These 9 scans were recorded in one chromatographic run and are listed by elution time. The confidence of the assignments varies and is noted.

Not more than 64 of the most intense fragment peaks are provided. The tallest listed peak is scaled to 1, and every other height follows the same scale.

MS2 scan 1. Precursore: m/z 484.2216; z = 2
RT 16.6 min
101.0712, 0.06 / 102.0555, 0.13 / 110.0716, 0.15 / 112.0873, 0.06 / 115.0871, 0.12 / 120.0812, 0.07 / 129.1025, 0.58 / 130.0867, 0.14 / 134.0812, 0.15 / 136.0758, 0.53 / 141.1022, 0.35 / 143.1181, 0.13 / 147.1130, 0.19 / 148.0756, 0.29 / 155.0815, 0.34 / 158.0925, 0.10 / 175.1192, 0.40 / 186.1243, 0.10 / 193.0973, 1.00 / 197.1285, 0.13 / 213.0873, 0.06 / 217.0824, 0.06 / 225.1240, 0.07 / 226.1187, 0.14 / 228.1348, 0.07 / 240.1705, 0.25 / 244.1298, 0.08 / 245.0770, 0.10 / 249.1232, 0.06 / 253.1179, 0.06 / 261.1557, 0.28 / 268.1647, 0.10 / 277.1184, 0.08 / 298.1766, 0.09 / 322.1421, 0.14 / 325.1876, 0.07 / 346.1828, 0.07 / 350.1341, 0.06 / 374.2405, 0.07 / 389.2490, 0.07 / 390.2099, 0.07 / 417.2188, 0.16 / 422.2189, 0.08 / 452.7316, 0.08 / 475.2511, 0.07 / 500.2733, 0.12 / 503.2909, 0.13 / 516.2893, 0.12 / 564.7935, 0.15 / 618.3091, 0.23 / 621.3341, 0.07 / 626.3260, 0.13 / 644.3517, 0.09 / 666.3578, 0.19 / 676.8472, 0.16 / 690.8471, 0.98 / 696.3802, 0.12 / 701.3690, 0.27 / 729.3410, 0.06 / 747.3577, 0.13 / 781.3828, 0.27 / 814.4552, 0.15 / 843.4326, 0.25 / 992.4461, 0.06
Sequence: (+57.02)-YEDEINK
Posterior probability: 0.70
Not ruled out: another sequence or form (0.30)
Neutral mass: 966.429 Da
Peak identities: 147.1130 = y1+, 261.1557 = y2+, 374.2405 = y3+, 618.3091 = y5+, 747.3577 = y6+, 350.1341 = b2+, 129.1025 = y1-H2O+, 130.0867 = y1-NH3+, 244.1298 = y2-NH3+, 729.3410 = y6-H2O+, 193.0973 = a1+, 322.1421 = a2+, 102.0555 = immonium E, 136.0758 = immonium Y

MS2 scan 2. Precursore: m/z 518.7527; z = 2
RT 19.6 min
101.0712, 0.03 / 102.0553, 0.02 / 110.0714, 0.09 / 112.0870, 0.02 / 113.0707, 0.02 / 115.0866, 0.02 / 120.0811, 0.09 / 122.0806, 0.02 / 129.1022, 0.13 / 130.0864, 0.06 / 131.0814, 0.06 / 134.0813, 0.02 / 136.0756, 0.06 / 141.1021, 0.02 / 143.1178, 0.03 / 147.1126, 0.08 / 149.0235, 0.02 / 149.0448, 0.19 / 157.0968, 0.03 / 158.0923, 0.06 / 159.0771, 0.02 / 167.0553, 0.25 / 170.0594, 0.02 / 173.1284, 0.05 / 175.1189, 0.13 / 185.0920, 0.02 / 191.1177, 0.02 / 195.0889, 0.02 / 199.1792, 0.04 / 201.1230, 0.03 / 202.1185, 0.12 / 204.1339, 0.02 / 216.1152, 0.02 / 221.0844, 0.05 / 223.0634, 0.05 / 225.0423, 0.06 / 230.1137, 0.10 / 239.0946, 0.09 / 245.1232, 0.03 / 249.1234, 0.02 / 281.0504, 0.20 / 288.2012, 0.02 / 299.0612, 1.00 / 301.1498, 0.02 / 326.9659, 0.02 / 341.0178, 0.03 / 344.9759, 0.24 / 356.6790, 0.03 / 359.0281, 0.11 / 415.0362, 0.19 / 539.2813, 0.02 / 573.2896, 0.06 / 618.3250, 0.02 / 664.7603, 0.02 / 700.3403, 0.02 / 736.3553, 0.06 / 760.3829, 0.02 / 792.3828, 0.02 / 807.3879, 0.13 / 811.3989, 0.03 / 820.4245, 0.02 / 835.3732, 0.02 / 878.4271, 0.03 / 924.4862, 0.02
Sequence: (+57.02)-TAAYGHFGR
Posterior probability: 0.85
Not ruled out: another sequence or form (0.15)
Precursor error: +2.1 ppm
Matched intensity: 23%
Neutral mass: 1035.491 Da
Residues whose order the peaks leave open: G5-G8
Peak identities: 175.1189 = y1+, 573.2896 = y5+, 736.3553 = y6+, 807.3879 = y7+, 878.4271 = y8+, 159.0771 = b1+, 230.1137 = b2+, 301.1498 = b3+, 158.0923 = y1-NH3+, 131.0814 = a1+, 202.1185 = a2+, 110.0714 = immonium H, 112.0870 = immonium R-NH3, 120.0811 = immonium F, 136.0756 = immonium Y

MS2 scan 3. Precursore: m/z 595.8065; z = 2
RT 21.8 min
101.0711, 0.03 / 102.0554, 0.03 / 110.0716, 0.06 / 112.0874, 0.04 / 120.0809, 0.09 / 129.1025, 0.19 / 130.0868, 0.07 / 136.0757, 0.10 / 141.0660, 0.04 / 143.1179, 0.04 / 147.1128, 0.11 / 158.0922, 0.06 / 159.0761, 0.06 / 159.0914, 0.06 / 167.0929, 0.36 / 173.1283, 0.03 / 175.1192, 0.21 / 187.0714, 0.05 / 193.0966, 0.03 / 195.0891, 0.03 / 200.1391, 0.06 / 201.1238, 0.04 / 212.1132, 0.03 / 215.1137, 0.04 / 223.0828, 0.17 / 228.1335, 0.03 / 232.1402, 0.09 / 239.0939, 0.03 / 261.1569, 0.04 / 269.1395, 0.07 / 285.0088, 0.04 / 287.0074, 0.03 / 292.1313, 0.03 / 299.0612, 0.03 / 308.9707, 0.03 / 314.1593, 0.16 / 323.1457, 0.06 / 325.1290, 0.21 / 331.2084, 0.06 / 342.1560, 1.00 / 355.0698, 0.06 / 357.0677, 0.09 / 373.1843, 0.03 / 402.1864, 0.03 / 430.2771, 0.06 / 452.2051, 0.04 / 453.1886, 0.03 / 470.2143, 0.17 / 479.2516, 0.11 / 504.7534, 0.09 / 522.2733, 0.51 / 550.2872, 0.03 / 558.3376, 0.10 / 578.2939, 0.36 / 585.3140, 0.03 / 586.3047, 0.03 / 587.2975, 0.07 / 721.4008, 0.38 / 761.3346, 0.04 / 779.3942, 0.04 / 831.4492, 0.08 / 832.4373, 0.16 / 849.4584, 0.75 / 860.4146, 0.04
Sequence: FH(+57.02)QYQVVGR
Posterior probability: 0.75
Not ruled out: another sequence or form (0.25)
Neutral mass: 1189.598 Da
Peak identities: 175.1192 = y1+, 232.1402 = y2+, 331.2084 = y3+, 430.2771 = y4+, 558.3376 = y5+, 721.4008 = y6+, 849.4584 = y7+, 522.2733 = y8++, 342.1560 = b2+, 470.2143 = b3+, 761.3346 = b5+, 158.0922 = y1-NH3+, 215.1137 = y2-NH3+, 832.4373 = y7-NH3+, 452.2051 = b3-H2O+, 453.1886 = b3-NH3+, 314.1593 = a2+, 587.2975 = parent-NH3++, 200.1391 = internal-QV-CO, 228.1335 = internal-QV, 292.1313 = internal-QY, 323.1457 = internal-H(+57.02)Q, 101.0711 = immonium Q, 110.0716 = immonium H, 112.0874 = immonium R-NH3, 120.0809 = immonium F, 136.0757 = immonium Y

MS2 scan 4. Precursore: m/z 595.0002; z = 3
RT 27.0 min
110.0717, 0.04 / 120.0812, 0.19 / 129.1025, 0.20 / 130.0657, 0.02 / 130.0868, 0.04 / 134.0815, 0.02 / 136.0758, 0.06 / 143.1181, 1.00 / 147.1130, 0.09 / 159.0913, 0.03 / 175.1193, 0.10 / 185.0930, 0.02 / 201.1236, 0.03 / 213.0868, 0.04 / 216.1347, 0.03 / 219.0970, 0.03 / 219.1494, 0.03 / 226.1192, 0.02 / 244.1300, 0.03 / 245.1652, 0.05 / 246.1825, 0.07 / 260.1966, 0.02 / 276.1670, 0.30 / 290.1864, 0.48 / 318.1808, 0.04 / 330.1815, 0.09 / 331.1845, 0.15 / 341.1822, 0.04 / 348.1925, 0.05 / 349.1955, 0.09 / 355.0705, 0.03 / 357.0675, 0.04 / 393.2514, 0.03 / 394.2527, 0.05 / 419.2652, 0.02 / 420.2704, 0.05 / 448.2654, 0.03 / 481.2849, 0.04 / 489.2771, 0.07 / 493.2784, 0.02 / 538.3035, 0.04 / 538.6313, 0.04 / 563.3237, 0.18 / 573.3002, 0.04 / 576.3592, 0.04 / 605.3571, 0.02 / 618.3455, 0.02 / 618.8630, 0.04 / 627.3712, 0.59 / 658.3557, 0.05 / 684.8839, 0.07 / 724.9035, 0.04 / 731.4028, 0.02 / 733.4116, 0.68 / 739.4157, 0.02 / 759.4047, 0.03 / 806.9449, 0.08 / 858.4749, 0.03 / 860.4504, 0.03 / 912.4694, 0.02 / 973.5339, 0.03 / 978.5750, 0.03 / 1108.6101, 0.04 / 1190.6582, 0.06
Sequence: (+57.02)-IFPDKPVTVRPAETR
Posterior probability: 0.80
Not ruled out: another sequence or form (0.20)
Neutral mass: 1781.979 Da
Peak identities: 175.1193 = y1+, 276.1670 = y2+, 573.3002 = y5+, 563.3237 = y10++, 627.3712 = y11++, 684.8839 = y12++, 733.4116 = y13++, 489.2771 = y13+++, 806.9449 = y14++, 318.1808 = b2+, 658.3557 = b5+, 1108.6101 = y10-NH3+, 618.8630 = y11-NH3++, 724.9035 = y13-NH3++, 143.1181 = a1+, 290.1864 = a2+, 185.0930 = internal-PD-CO, 201.1236 = internal-VT, 213.0868 = internal-PD, 216.1347 = internal-DK-CO, 244.1300 = internal-DK, 341.1822 = internal-PDK, 120.0812 = immonium F

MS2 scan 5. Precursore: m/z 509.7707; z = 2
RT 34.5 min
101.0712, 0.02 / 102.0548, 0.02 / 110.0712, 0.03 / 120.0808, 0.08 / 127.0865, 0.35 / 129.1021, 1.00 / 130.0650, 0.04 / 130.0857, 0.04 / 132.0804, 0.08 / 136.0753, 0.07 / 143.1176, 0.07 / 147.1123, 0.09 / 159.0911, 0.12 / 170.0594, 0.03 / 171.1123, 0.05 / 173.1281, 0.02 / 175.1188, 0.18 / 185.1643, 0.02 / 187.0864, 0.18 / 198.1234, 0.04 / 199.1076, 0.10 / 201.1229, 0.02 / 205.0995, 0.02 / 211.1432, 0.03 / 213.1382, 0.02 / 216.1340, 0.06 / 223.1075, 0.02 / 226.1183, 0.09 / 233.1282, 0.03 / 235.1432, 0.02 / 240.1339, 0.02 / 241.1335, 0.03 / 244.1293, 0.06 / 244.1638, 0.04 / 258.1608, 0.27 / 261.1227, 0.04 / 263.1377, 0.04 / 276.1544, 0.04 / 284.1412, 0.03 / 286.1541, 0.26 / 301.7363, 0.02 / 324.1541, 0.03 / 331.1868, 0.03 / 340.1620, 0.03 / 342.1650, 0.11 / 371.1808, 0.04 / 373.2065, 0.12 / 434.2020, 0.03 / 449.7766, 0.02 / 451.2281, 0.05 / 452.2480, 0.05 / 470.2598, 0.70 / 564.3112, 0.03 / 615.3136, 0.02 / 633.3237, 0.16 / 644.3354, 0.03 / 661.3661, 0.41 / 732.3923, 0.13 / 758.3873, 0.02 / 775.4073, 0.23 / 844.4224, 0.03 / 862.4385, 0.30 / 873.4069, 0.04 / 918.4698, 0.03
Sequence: (+57.02)-VSNPLFER
Posterior probability: 0.90
Not ruled out: none
Precursor error: +2.5 ppm
Matched intensity: 46%
Neutral mass: 1017.527 Da
Residues whose order the peaks leave open: F6-E7
Peak identities: 175.1188 = y1+, 451.2281 = y3+, 564.3112 = y4+, 661.3661 = y5+, 331.1868 = y5++, 775.4073 = y6+, 862.4385 = y7+, 244.1293 = b2+, 844.4224 = b7+, 286.1541 = y2-H2O+, 434.2020 = y3-NH3+, 644.3354 = y5-NH3+, 758.3873 = y6-NH3+, 226.1183 = b2-H2O+, 340.1620 = b3-H2O+, 129.1021 = a1+, 216.1340 = a2+, 211.1432 = internal-PL, 102.0548 = immonium E, 120.0808 = immonium F

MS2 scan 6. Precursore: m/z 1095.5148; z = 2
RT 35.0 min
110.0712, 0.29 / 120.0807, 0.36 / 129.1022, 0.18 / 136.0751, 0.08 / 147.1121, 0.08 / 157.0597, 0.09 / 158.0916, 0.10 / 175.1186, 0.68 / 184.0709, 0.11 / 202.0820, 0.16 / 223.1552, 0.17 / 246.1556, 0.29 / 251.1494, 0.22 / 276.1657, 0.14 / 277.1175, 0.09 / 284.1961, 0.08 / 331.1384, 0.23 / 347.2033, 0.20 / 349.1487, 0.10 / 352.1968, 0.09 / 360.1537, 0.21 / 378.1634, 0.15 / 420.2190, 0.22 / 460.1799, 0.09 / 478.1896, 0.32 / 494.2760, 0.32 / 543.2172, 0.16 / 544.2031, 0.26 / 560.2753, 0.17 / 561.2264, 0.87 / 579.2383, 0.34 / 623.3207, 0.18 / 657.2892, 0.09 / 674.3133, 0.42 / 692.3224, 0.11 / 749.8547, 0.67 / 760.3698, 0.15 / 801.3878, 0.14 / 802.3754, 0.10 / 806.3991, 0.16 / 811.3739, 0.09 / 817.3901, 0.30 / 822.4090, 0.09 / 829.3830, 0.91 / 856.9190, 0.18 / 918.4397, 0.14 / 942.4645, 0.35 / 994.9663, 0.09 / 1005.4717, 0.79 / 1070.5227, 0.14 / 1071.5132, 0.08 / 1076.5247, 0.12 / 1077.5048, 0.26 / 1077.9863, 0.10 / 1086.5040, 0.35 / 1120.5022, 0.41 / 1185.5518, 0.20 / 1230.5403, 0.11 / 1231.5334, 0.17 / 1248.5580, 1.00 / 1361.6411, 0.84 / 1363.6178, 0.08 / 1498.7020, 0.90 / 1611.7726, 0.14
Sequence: (+57.02)-GSFETIHIQDSTGHEFATR
Posterior probability: 0.75
Not ruled out: another sequence or form (0.25)
Neutral mass: 2189.015 Da
Peak identities: 175.1186 = y1+, 276.1657 = y2+, 347.2033 = y3+, 494.2760 = y4+, 760.3698 = y6+, 817.3901 = y7+, 918.4397 = y8+, 1005.4717 = y9+, 1120.5022 = y10+, 1248.5580 = y11+, 1361.6411 = y12+, 1498.7020 = y13+, 749.8547 = y13++, 1611.7726 = y14+, 806.3991 = y14++, 856.9190 = y15++, 994.9663 = y17++, 202.0820 = b2+, 349.1487 = b3+, 478.1896 = b4+, 579.2383 = b5+, 692.3224 = b6+, 829.3830 = b7+, 942.4645 = b8+, 1070.5227 = b9+, 1185.5518 = b10+, 158.0916 = y1-NH3+, 1230.5403 = y11-H2O+, 1231.5334 = y11-NH3+, 184.0709 = b2-H2O+, 331.1384 = b3-H2O+, 460.1799 = b4-H2O+, 561.2264 = b5-H2O+, 674.3133 = b6-H2O+, 811.3739 = b7-H2O+, 801.3878 = a7+, 1086.5040 = parent-H2O++, 223.1552 = internal-IH-CO, 251.1494 = internal-IH, 277.1175 = internal-FE, 352.1968 = internal-TIH, 360.1537 = internal-FET-H2O, 378.1634 = internal-FET, 110.0712 = immonium H, 120.0807 = immonium F

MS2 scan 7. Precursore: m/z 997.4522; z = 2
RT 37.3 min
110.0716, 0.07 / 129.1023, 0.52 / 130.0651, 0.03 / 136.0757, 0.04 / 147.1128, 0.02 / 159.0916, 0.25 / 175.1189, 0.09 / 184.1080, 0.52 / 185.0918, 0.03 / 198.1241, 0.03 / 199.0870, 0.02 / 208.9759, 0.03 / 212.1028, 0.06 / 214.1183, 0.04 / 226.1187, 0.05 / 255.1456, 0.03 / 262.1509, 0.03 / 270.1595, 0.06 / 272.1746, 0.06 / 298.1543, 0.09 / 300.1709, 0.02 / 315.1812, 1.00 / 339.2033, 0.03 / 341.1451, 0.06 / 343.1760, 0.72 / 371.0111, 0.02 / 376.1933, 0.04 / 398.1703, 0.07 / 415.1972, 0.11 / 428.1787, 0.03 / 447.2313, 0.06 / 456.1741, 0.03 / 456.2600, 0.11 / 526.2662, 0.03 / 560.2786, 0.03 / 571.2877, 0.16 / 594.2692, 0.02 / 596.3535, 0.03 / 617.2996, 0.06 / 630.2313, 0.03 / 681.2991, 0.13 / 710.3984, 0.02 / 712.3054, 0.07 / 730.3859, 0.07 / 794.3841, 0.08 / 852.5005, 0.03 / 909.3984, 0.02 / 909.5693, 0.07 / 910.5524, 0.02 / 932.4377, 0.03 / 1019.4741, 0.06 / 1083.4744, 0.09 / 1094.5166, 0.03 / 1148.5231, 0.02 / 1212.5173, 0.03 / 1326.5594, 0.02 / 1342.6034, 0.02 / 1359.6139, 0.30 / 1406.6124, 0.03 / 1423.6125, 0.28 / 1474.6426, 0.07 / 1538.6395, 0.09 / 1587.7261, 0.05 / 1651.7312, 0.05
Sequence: (+57.02)-VWLDPNESSDISM(+15.99)ANSR
Posterior probability: 0.70
Not ruled out: another sequence or form (0.30)
Neutral mass: 1992.890 Da
Peak identities: 175.1189 = y1+, 262.1509 = y2+, 376.1933 = y3+, 447.2313 = y4+, 594.2692 = y5+, 681.2991 = y6+, 794.3841 = y7+, 1083.4744 = y10+, 1212.5173 = y11+, 1326.5594 = y12+, 1423.6125 = y13+, 712.3054 = y13++, 1538.6395 = y14+, 1651.7312 = y15+, 343.1760 = b2+, 456.2600 = b3+, 571.2877 = b4+, 617.2996 = y6-CH4SO+, 730.3859 = y7-CH4SO+, 932.4377 = y9-CH4SO+, 1019.4741 = y10-CH4SO+, 1148.5231 = y11-CH4SO+, 1359.6139 = y13-CH4SO+, 1474.6426 = y14-CH4SO+, 1587.7261 = y15-CH4SO+, 129.1023 = a1+, 315.1812 = a2+, 184.1080 = internal-PN-CO, 212.1028 = internal-PN, 272.1746 = internal-WL-CO, 300.1709 = internal-WL, 341.1451 = internal-PNE, 415.1972 = internal-WLD, 428.1787 = internal-PNES, 456.1741 = internal-DPNE, 159.0916 = immonium W

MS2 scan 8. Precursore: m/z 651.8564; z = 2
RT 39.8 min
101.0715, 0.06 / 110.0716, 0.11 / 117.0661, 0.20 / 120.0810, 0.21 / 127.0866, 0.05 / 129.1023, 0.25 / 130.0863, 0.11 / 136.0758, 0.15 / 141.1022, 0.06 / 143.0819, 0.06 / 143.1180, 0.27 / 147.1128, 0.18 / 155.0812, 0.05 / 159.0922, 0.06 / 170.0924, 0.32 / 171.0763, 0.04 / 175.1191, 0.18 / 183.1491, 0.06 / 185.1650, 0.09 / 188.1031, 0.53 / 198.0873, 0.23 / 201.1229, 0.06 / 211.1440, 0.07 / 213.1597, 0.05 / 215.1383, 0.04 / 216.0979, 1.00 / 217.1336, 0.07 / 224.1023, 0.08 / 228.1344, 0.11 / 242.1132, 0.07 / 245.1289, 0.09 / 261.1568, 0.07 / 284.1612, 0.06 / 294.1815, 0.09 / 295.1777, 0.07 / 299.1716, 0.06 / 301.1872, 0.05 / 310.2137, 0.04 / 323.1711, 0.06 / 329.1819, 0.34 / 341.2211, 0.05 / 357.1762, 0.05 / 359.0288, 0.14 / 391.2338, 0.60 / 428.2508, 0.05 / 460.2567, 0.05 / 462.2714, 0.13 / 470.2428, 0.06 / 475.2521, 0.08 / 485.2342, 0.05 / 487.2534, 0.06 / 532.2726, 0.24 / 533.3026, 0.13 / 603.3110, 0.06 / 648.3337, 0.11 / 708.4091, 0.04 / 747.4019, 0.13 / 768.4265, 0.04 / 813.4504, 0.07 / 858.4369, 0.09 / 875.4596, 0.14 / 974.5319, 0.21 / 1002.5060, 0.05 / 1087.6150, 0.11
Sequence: (+57.02)-SAIVQVDAAPFK
Posterior probability: 0.70
Not ruled out: another sequence or form (0.30)
Neutral mass: 1301.698 Da
Peak identities: 147.1128 = y1+, 294.1815 = y2+, 391.2338 = y3+, 462.2714 = y4+, 533.3026 = y5+, 648.3337 = y6+, 747.4019 = y7+, 875.4596 = y8+, 974.5319 = y9+, 1087.6150 = y10+, 216.0979 = b2+, 329.1819 = b3+, 428.2508 = b4+, 129.1023 = y1-H2O+, 130.0863 = y1-NH3+, 858.4369 = y8-NH3+, 198.0873 = b2-H2O+, 117.0661 = a1+, 188.1031 = a2+, 301.1872 = a3+, 143.0819 = internal-AA, 185.1650 = internal-IV-CO, 213.1597 = internal-IV, 217.1336 = internal-PF-CO, 228.1344 = internal-VQ, 245.1289 = internal-PF, 341.2211 = internal-IVQ, 357.1762 = internal-VDAA, 101.0715 = immonium Q, 120.0810 = immonium F

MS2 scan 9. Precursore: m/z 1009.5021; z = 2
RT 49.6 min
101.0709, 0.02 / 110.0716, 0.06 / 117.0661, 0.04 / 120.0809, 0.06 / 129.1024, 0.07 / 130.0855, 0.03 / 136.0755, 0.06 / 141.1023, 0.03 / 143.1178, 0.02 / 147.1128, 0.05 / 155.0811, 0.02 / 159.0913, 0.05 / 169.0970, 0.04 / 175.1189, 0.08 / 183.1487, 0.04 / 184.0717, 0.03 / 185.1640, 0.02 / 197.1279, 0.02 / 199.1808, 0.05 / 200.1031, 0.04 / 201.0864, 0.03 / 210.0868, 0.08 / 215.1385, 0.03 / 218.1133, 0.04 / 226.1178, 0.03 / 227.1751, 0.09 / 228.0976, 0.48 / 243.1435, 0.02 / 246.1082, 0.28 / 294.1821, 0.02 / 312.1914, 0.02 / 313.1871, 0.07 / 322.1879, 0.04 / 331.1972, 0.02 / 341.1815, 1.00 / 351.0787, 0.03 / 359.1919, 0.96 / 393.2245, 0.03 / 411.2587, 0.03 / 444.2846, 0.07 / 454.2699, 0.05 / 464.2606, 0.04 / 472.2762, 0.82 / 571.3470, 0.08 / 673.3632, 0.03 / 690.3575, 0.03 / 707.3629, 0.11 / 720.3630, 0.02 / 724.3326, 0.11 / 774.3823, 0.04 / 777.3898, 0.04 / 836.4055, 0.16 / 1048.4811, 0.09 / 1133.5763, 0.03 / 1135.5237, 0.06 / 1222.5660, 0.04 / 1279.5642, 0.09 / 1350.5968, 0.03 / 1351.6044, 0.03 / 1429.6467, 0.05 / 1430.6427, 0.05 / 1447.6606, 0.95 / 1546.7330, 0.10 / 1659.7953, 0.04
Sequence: (+57.02)-STIIVPAGSSPDEGWAAFR
Posterior probability: 0.75
Not ruled out: another sequence or form (0.25)
Neutral mass: 2016.990 Da
Peak identities: 175.1189 = y1+, 322.1879 = y2+, 393.2245 = y3+, 464.2606 = y4+, 707.3629 = y6+, 836.4055 = y7+, 1048.4811 = y9+, 1135.5237 = y10+, 1279.5642 = y12+, 1350.5968 = y13+, 1447.6606 = y14+, 724.3326 = y14++, 1546.7330 = y15+, 1659.7953 = y16+, 246.1082 = b2+, 359.1919 = b3+, 472.2762 = b4+, 571.3470 = b5+, 1429.6467 = y14-H2O+, 1430.6427 = y14-NH3+, 228.0976 = b2-H2O+, 341.1815 = b3-H2O+, 454.2699 = b4-H2O+, 117.0661 = a1+, 218.1133 = a2+, 331.1972 = a3+, 444.2846 = a4+, 141.1023 = internal-PA-CO, 169.0970 = internal-PA, 197.1279 = internal-VP, 199.1808 = internal-II-CO, 215.1385 = internal-TI, 226.1178 = internal-PAG, 227.1751 = internal-II, 120.0809 = immonium F, 159.0913 = immonium W, 1351.6044 = y13+ isotope

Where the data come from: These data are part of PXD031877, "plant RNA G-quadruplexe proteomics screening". The origin of the sample is Arabidopsis thaliana. Proteomics screen to find RNA G-quadruplex (rG4) binding proteins in Arabidopsis thaliana. Biotinylated rG4 bait or single-stranded RNA (for comparison) was used to pull down proteins from seedling lysate, with two biological repeats per bait. Biotin-RNA bound to streptavidin beads, pull-down from 7-day-old seedling lysate, elution by boiling in SDS loading buffer, SDS-PAGE, LC-MS/MS (Q Exactive HF-X), spectral counting. Conditions of this sample: material: 7-day-old seedling lysate. The protease used was trypsin. Instrument of acquisition: Q Exactive HF-X.